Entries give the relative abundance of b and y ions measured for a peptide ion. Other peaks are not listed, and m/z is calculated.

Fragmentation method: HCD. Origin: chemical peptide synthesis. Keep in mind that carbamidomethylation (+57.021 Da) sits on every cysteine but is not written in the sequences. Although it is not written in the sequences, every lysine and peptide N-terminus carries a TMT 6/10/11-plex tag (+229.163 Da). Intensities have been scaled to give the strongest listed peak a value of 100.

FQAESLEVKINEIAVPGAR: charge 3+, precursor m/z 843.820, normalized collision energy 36
175.119|52.29 (y1)
246.156|2.27 (y2)
303.178|4.54 (y3)
377.239|45.46 (b1)
400.230|100.00 (y4)
499.299|15.91 (y5)
505.297|36.35 (b2)
570.336|31.81 (y6)
576.334|15.91 (b3)
683.420|40.92 (y7)
698.927|25.00 (y11^2+)
705.377|34.08 (b4)
745.935|77.29 (b9^2+)
748.462|45.46 (y12^2+)
792.409|27.27 (b5)
802.477|31.81 (b10^2+)
812.462|20.46 (y8)
812.983|13.64 (y13^2+)
859.498|27.27 (b11^2+)
869.525|9.09 (y14^2+)
905.493|20.46 (b6)
913.041|34.08 (y15^2+)
924.019|79.54 (b12^2+)
926.505|54.54 (y9)
977.562|15.91 (y16^2+)
980.561|45.46 (b13^2+)
1013.081|31.81 (y17^2+)
1016.080|86.38 (b14^2+)
1034.536|47.73 (b7)
1039.589|43.19 (y10)
1065.614|59.08 (b15^2+)
1077.110|34.08 (y18^2+)
1133.604|22.73 (b8)
1142.651|6.82 (b17^2+)
1178.170|29.54 (b18^2+)
1396.847|15.91 (y11)
1495.916|6.82 (y12)
1624.958|6.82 (y13)
1825.074|2.27 (y15)

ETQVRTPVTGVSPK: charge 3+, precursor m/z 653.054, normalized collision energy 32
237.168|15.00 (y2^2+)
280.684|10.00 (y3^2+)
359.213|25.00 (b1)
376.276|20.00 (y1)
409.253|2.50 (y6^2+)
422.248|47.51 (b5^2+)
460.260|7.50 (b2)
472.772|32.50 (b6^2+)
473.328|100.00 (y2)
507.313|5.00 (y8^2+)
557.837|5.00 (y9^2+)
560.361|75.00 (y3)
570.832|17.50 (b8^2+)
588.319|17.50 (b3)
621.356|20.00 (b9^2+)
635.888|7.50 (y10^2+)
649.867|25.00 (b10^2+)
659.429|12.50 (y4)
687.387|17.50 (b4)
699.401|39.99 (b11^2+)
716.450|37.50 (y5)
742.917|60.01 (b12^2+)
749.451|10.00 (y12^2+)
791.444|5.00 (b13^2+)
799.975|52.49 (y13^2+)
817.498|42.50 (y6)
944.536|2.50 (b6)
1013.619|35.01 (y8)
1114.667|10.00 (y9)
1140.657|2.50 (b8)
1241.705|2.50 (b9)
1298.727|2.50 (b10)
1397.795|5.00 (b11)
1484.827|10.00 (b12)

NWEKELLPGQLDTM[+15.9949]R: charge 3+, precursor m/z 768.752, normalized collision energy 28
423.202|22.22 (y3)
573.321|22.22 (b5^2+)
629.863|44.43 (b6^2+)
686.405|100.00 (b7^2+)
933.446|22.22 (y8)
941.527|11.11 (b12^2+)

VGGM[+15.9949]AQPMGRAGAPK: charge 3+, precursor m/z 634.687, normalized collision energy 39
237.168|18.18 (y2^2+)
329.239|54.54 (b1)
376.276|18.18 (y1)
386.260|18.18 (b2)
443.282|18.18 (b3)
473.328|100.00 (y2)
544.366|9.09 (y3)
557.324|36.35 (y9^2+)
590.317|18.18 (b4)
601.387|36.35 (y4)
621.353|18.18 (y10^2+)
656.872|45.46 (y11^2+)
672.424|36.35 (y5)
789.413|9.09 (b6)

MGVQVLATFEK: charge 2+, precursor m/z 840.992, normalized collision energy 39
361.211|36.13 (b1)
376.276|71.09 (y1)
418.232|54.20 (b2)
505.318|26.51 (y2)
517.301|57.81 (b3)
645.359|100.00 (b4)
652.387|31.32 (y3)
744.428|67.48 (b5)
753.434|42.16 (y4)
824.472|42.16 (y5)
857.512|49.39 (b6)
928.549|31.32 (b7)
937.556|42.16 (y6)
1029.596|12.05 (b8)
1036.624|19.27 (y7)
1164.683|12.05 (y8)
1176.665|4.82 (b9)
1263.751|3.61 (y9)
1305.707|7.23 (b10)
1320.772|12.05 (y10)

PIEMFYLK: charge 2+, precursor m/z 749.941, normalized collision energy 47
327.223|12.00 (b1)
376.276|75.98 (y1)
440.307|47.00 (b2)
489.360|35.01 (y2)
569.350|100.00 (b3)
652.423|17.00 (y3)
700.390|41.99 (b4)
799.492|10.00 (y4)
847.459|22.00 (b5)
930.532|5.00 (y5)
1010.522|6.00 (b6)
1059.575|3.00 (y6)
1123.606|1.00 (b7)

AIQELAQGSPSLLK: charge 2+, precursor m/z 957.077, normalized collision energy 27
301.207|45.00 (b1)
376.276|100.00 (y1)
414.291|64.01 (b2)
489.360|37.01 (y2)
542.350|37.01 (b3)
602.444|10.00 (y3)
671.393|52.98 (b4)
689.476|3.00 (y4)
750.435|2.00 (y12^2+)
784.477|42.99 (b5)
786.529|62.99 (y5)
806.977|2.00 (y13^2+)
855.514|36.01 (b6)
873.561|14.00 (y6)
930.582|40.99 (y7)
983.572|30.00 (b7)
1040.594|10.00 (b8)
1058.641|15.00 (y8)
1127.626|17.00 (b9)
1129.678|17.00 (y9)
1242.762|5.00 (y10)

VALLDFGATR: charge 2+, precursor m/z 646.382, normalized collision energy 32
175.119|17.00 (y1)
276.167|2.00 (y2)
329.239|28.00 (b1)
400.276|16.00 (b2)
404.225|2.00 (y4)
513.360|15.00 (b3)
551.294|100.00 (y5)
626.444|10.00 (b4)
666.321|6.00 (y6)
741.471|77.98 (b5)
779.405|7.00 (y7)
888.539|4.00 (b6)
892.489|6.00 (y8)
945.561|7.00 (b7)
963.526|20.00 (y9)
1016.598|7.00 (b8)
1117.646|4.00 (b9)

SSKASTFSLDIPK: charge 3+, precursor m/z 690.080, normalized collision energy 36
237.168|4.00 (y2^2+)
317.202|6.00 (b1)
376.276|11.00 (y1)
381.250|3.00 (b3^2+)
416.768|3.00 (b4^2+)
460.284|7.00 (b5^2+)
473.328|75.00 (y2)
510.808|14.00 (b6^2+)
575.339|2.00 (y8^2+)
584.342|14.00 (b7^2+)
586.413|22.00 (y3)
618.855|6.00 (y9^2+)
627.858|24.00 (b8^2+)
684.400|16.00 (b9^2+)
701.440|12.00 (y4)
741.914|100.00 (b10^2+)
761.492|1.00 (b3)
798.456|16.00 (b11^2+)
814.524|5.00 (y5)
832.529|1.00 (b4)
876.519|2.00 (y12^2+)
901.556|8.00 (y6)
919.561|2.00 (b5)
1020.609|1.00 (b6)
1048.624|3.00 (y7)
1149.672|2.00 (y8)
1167.677|2.00 (b7)
1236.704|2.00 (y9)
1254.709|2.00 (b8)
1307.741|1.00 (y10)
1482.820|10.00 (b10)
1595.905|4.00 (b11)

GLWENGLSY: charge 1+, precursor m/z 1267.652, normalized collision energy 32
269.113|2.00 (y2)
287.192|26.00 (b1)
400.276|77.98 (b2)
586.355|68.99 (b3)
715.398|95.02 (b4)
829.441|68.99 (b5)
886.462|100.00 (b6)
999.546|72.02 (b7)
1086.578|41.99 (b8)

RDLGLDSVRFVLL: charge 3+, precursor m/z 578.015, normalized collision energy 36
132.102|21.42 (y1)
245.186|21.42 (y2)
251.153|42.85 (b2^2+)
336.206|7.14 (b4^2+)
392.748|7.14 (b5^2+)
450.261|100.00 (b6^2+)
493.777|14.28 (b7^2+)
621.362|7.14 (b9^2+)
694.896|7.14 (b10^2+)
744.430|21.42 (b11^2+)
800.972|21.42 (b12^2+)
833.524|42.85 (y7)
948.551|14.28 (y8)

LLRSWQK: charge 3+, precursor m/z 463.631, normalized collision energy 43
306.723|27.00 (b3^2+)
343.254|81.98 (b1)
350.239|8.00 (b4^2+)
376.276|100.00 (y1)
443.279|5.00 (b5^2+)
456.338|45.00 (b2)
467.277|2.00 (y5^2+)
504.334|68.99 (y2)
507.308|9.00 (b6^2+)
523.819|12.00 (y6^2+)
612.439|4.00 (b3)
690.414|18.01 (y3)
699.471|3.00 (b4)
777.446|26.00 (y4)
885.551|3.00 (b5)

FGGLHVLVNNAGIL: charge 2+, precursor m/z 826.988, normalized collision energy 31
245.186|4.00 (y2)
377.239|4.00 (b1)
434.260|1.33 (b2)
477.292|100.00 (b7^2+)
491.282|4.00 (b3)
526.826|57.32 (b8^2+)
583.848|44.01 (b9^2+)
601.330|2.67 (y6)
604.366|29.33 (b4)
610.362|2.67 (y12^2+)
640.869|59.99 (b10^2+)
676.388|66.67 (b11^2+)
704.899|94.66 (b12^2+)
741.424|46.68 (b5)
761.441|9.33 (b13^2+)
840.493|42.68 (b6)
953.577|29.33 (b7)
1052.645|18.67 (b8)
1166.688|4.00 (b9)
1408.790|1.33 (b12)